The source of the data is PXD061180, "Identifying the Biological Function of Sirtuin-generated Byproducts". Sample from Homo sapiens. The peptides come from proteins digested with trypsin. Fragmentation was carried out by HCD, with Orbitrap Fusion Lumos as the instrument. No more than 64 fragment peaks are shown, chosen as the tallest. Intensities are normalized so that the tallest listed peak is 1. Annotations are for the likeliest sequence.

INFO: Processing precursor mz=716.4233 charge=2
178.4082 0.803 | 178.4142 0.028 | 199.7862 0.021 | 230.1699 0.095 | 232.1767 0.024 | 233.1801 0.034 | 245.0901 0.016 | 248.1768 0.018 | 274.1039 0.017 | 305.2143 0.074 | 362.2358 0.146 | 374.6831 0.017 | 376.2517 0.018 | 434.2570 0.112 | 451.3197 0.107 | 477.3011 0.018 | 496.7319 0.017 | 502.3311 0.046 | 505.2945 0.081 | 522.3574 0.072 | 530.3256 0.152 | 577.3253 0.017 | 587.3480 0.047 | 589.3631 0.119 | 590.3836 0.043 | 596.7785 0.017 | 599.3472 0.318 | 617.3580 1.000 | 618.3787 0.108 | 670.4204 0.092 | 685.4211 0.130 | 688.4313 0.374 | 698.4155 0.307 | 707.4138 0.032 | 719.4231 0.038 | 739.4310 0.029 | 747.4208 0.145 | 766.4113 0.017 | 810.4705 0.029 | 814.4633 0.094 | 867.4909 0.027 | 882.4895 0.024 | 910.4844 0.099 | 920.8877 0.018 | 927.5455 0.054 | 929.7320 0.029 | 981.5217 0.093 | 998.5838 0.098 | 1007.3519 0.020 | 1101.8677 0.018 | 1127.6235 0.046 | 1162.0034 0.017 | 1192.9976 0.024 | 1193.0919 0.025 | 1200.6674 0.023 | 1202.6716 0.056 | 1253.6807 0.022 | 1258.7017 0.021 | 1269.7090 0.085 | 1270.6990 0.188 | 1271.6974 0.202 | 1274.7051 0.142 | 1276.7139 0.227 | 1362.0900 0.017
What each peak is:
451.32,y1 +K(tmtpro)
522.36,y2 +A
685.42,y3 +Y
814.46,y4 +Q(deam)
927.55,y5 +L
998.58,y6 +A
434.26,b1 +(tmtpro)-E
505.29,b2 +A
618.38,b3 +L
747.42,b4 +Q(deam)
910.48,b5 +Y
981.52,b6 +A
477.30,a2
590.38,a3
719.42,a4
882.49,a5
707.41,precursor-H2O^2
305.21,tag ion
Peptide call: (tmtpro)-EALQ(deam)YAK(tmtpro) (very high)
Mods: a TMTpro tag on the N-terminus, deamidation on Q4 and a TMTpro tag on K7 | Chemical formula: C53[13C]14H108N10[15N]4O19 | Theoretical neutral mass: 1430.8266 Da | Mass error: +3.8 ppm | Intensity explained: 22% | Cleavages seen: 6 of 6 | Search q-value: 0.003 | Precursor neutral mass: 1430.832 Da | Residues the ladder does not order: none